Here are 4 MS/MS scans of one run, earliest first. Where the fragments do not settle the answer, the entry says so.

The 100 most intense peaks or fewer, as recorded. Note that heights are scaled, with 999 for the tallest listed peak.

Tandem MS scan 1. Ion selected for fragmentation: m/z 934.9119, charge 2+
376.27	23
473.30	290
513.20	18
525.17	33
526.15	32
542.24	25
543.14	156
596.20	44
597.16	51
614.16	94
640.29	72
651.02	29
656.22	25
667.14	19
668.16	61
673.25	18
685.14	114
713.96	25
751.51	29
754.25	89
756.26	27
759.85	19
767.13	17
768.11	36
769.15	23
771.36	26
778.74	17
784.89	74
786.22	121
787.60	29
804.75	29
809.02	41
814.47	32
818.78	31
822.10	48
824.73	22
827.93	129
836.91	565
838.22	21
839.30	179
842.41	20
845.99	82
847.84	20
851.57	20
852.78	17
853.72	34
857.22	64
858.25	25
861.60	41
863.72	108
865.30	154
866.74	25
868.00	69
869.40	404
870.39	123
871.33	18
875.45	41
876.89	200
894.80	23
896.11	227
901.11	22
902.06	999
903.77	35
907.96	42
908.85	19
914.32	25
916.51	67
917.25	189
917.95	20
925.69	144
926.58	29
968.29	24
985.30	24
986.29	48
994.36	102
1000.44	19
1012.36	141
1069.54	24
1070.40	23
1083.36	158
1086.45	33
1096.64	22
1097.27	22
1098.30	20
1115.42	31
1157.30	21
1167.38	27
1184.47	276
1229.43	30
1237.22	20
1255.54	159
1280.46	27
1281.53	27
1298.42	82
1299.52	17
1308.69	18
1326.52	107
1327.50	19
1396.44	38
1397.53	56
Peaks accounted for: 473.30 y2; 1184.47 y8; 839.30 b10-H2O; 1255.54 y9; 1083.36 y7; 543.14 b6; 865.30 y5-H2O; 925.69 precursor-H2O 2+; 1012.36 y6; 786.22 b9; 685.14 b8; 1326.52 y10; 994.36 y6-H2O; 614.16 b7; 754.25 y4; 1298.42 b14-H3PO4; 640.29 y3; 857.22 b10; 668.16 b8-NH3; 1397.53 y11; 597.16 b7-NH3; 986.29 b11; 596.20 b7-H2O; 1396.44 b14; 1086.45 y8-H3PO4; 525.17 b6-H2O; 1115.42 b12; 1229.43 b13; 1167.38 y8-NH3; 756.26 y12 2+; 542.24 y3-H3PO4; 656.22 y4-H3PO4; 858.25 b10 isotope; 914.32 y6-H3PO4; 968.29 b11-H2O; 376.27 y1; 1097.27 b12-H2O; 667.14 b8-H2O; 1327.50 y10 isotope
Possible sequences:
1. (ac)-SGNGNAAATAEENS(ph)PK(tmt) (almost certain, 99%)
PTMs: acetylation on the N-terminus, phosphorylation on S14 and a TMT 6/10/11-plex tag on K16; Precursor error: -3.2 ppm; Explained intensity: 42%; Bond coverage: 12 of 15; Precursor neutral mass: 1867.809 Da

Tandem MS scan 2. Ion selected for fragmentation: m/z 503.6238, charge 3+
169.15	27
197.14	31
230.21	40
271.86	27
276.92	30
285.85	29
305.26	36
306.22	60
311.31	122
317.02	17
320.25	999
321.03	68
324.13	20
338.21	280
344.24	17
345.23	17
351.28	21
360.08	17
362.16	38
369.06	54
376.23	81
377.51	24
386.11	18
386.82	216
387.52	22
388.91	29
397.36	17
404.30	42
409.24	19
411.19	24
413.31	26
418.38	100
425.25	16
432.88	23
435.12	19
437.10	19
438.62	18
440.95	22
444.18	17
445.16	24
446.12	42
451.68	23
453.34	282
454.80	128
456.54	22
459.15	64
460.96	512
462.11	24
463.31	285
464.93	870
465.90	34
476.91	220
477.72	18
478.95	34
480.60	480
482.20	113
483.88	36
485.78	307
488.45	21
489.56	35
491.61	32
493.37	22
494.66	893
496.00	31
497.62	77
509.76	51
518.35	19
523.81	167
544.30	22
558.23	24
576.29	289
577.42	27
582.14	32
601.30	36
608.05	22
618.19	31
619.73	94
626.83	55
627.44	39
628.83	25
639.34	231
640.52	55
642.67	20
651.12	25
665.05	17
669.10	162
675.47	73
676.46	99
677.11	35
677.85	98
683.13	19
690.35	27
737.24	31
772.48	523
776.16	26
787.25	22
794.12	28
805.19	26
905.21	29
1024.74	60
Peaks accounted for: 320.25 b4-H3PO4 2+; 464.93 y7-H3PO4 2+; 772.48 y5; 576.29 y3; 463.31 y2; 338.21 y4 2+; 639.34 b4-H3PO4; 386.82 y5 2+; 523.81 b7 2+; 418.38 b6-H3PO4 2+; 376.23 y1; 675.47 y4; 640.52 b4-H3PO4 isotope; 737.24 b4; 577.42 y3 isotope
Possible sequences:
1. (tmt)-RPSS(ph)PVISK(tmt) (highly likely, 85%)
2. (tmt)-RPS(ph)SPVISK(tmt) (less likely, 15%)
These differ only in where the modification sits.
PTMs: a TMT 6/10/11-plex tag on the N-terminus, phosphorylation on S4 and a TMT 6/10/11-plex tag on K9; Precursor error: -2.2 ppm; Explained intensity: 43%; Bond coverage: 5 of 8; Precursor neutral mass: 1507.850 Da

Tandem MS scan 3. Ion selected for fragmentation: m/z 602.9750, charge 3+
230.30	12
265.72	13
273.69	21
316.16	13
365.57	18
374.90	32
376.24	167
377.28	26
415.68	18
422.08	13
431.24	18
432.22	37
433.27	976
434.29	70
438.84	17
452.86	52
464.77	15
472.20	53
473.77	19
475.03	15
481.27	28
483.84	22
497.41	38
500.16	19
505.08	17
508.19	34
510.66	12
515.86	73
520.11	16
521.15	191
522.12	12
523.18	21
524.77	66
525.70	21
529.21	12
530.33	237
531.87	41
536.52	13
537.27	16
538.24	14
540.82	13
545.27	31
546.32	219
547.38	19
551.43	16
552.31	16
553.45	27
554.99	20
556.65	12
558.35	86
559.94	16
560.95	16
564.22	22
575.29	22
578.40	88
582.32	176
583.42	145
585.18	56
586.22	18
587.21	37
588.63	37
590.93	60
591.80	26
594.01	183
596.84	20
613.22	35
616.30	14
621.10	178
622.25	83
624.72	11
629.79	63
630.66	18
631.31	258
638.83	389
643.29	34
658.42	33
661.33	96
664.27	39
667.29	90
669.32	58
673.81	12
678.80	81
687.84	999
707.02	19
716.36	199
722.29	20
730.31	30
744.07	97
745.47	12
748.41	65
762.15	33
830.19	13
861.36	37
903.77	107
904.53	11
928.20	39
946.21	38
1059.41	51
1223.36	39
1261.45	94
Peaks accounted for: 687.84 b10 2+; 433.27 y2; 638.83 b10-H3PO4 2+; 631.31 b9 2+; 530.33 b7 2+; 546.32 y3; 521.15 b7-H2O 2+; 582.32 b9-H3PO4 2+; 376.24 y1; 661.33 y4; 1261.45 b9; 667.29 b11-H3PO4 2+ or y11-H3PO4 2+; 678.80 b10-H2O 2+; 434.29 y2 isotope; 524.77 b8-H3PO4 2+; 748.41 y5; 1059.41 b7; 664.27 b4-H3PO4; 946.21 b6; 508.19 b2; 643.29 y4-H2O; 762.15 b4; 730.31 y5-H2O; 481.27 b7-H3PO4 2+; 273.69 y3 2+; 523.18 y8 2+; 547.38 y3 isotope
Possible sequences:
1. (tmt)-FMSS(ph)PSLSDLGK(tmt) (more likely than not, 65%)
2. (tmt)-FMS(ph)SPSLSDLGK(tmt) (less likely, 30%)
These differ only in where the modification sits.
Precursor neutral mass: 1805.903 Da

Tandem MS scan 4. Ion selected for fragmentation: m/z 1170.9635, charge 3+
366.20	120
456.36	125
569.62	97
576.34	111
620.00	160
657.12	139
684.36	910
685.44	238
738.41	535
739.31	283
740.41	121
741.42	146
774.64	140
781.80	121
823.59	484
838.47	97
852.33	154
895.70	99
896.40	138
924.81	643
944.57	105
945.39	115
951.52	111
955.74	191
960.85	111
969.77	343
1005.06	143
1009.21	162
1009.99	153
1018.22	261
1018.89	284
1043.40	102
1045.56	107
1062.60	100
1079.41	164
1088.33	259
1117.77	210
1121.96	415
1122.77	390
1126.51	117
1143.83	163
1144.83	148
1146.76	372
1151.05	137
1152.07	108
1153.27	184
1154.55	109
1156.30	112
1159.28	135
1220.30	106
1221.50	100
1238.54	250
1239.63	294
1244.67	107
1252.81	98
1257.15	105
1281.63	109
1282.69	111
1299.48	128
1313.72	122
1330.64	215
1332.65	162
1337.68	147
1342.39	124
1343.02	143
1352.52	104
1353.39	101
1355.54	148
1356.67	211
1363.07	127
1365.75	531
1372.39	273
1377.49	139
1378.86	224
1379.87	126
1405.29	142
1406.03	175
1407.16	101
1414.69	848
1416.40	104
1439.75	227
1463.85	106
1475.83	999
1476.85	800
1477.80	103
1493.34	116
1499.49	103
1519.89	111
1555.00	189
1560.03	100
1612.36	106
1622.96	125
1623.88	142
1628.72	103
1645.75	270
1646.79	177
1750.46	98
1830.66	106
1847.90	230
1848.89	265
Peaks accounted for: 1475.83 y12; 684.36 b4; 1414.69 y24 2+; 1476.85 y12 isotope; 924.81 y15 2+; 738.41 y12 2+; 969.77 b16-H3PO4 2+; 1645.75 b13-H2O; 1848.89 y15 isotope; 1018.22 b17-H3PO4 2+ or b16 2+; 1088.33 y18 2+; 1238.54 b10-H3PO4; 685.44 b4 isotope; 1847.90 y15; 1378.86 y11; 1646.79 b13-H2O isotope; 620.00 b10-H3PO4 2+; 852.33 y5; 741.42 b5; 1623.88 y13 isotope; 1379.87 y11 isotope; 1622.96 y13; 456.36 b2; 781.80 b12 2+; 945.39 b15 2+; 576.34 y3; 951.52 y6; 1282.69 y10 isotope; 1281.63 y10; 1062.60 y8-NH3; 838.47 b6
Possible sequences:
1. (tmt)-LLLDGPPPHS(ph)PETPQFPPTTGAVLYTVK(tmt) (highly likely, 95%)
2. (tmt)-LLLDGPPPHSPET(ph)PQFPPTTGAVLYTVK(tmt) (less likely, 5%)
These differ only in where the modification sits.
PTMs: a TMT 6/10/11-plex tag on the N-terminus, phosphorylation on S10 and a TMT 6/10/11-plex tag on K28; Precursor error: +2.0 ppm; Explained intensity: 45%; Bond coverage: 14 of 27; Precursor neutral mass: 3509.869 Da

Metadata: Source organism: Homo sapiens. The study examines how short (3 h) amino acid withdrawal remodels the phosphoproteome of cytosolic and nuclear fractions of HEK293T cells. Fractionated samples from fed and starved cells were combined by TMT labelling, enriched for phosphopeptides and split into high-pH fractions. Sample details: strain: HEK293T; material: cells; extract: phosphopeptide enrichment (Fe-NTA); fraction: 1. The proteins were cleaved with trypsin. Spectra were acquired by CID fragmentation; the instrument was Orbitrap Fusion Lumos. MS2 resolution: low (0.5 m/z tolerance).